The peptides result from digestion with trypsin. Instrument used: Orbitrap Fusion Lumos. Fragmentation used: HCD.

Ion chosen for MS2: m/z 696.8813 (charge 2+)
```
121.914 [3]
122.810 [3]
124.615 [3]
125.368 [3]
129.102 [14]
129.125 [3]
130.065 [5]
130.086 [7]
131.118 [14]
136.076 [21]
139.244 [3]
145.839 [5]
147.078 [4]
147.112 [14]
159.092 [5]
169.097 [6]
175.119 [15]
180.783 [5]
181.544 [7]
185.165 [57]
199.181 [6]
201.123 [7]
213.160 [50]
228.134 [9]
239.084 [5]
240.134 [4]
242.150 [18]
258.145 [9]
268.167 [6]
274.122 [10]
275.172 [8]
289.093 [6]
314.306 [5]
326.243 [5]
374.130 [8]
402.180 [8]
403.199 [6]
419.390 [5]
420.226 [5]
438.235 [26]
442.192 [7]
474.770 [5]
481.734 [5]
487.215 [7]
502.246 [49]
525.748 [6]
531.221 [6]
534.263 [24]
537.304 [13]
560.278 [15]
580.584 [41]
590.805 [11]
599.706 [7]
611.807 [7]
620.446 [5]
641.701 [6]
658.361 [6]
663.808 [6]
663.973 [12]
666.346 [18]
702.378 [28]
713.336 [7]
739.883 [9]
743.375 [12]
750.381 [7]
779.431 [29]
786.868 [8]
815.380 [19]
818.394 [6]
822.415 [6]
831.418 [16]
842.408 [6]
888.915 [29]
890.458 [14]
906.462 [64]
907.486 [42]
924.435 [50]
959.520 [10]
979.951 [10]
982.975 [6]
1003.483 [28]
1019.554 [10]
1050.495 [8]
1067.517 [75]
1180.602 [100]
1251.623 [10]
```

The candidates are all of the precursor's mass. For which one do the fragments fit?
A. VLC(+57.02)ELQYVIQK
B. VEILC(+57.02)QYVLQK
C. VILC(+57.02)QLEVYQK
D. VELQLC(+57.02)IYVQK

Option: C; peptide: VILC(+57.02)QLEVYQK. How many b and y ions does each candidate match? 6 for A, 3 for B, 13 for C and 4 for D.

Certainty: confident, 99%
Peak labels:
- 147.112: y1
- 275.172: y2
- 438.235: y3
- 537.304: y4
- 666.346: y5
- 779.431: y6
- 907.486: y7
- 1067.517: y8
- 534.263: y8²⁺
- 1180.602: y9
- 590.805: y9²⁺
- 213.160: b2
- 326.243: b3
- 129.102: y1-H2O
- 130.086: y1-NH3
- 258.145: y2-NH3
- 420.226: y3-H2O
- 890.458: y7-NH3
- 1050.495: y8-NH3
- 525.748: y8-NH3²⁺
- 185.165: a2
- 242.150: QL internal
- 274.122: LC(+57.02) internal
- 402.180: LC(+57.02)Q internal
- 531.221: C(+57.02)QLE internal
- 136.076: Y immonium
Likely interfering peptide: DSGNIPEAIASYR/2 at m/z 696.84, with y1 175.119, b4 374.130, b5 487.215, y8 906.462, y9 1019.554